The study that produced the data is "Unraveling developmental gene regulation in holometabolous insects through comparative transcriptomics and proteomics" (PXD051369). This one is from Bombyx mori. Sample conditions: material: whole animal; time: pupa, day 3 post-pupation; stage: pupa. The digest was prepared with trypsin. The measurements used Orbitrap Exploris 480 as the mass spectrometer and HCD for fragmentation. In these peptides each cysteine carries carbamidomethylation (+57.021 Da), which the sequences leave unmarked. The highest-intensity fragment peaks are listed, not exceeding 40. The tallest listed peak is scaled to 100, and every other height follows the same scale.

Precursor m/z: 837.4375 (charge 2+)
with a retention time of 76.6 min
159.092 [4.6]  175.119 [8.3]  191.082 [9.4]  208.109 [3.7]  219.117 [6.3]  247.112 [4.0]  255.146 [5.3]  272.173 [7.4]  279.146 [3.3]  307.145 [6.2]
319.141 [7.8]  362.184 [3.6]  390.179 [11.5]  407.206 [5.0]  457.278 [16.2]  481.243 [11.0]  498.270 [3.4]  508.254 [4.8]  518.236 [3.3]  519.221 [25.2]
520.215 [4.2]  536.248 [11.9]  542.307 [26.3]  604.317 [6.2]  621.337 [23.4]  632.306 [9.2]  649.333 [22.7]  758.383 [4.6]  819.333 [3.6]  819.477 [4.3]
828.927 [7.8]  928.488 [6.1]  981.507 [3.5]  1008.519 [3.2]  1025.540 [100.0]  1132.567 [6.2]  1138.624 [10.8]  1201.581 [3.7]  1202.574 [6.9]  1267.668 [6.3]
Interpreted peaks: -
Top candidate: no confident match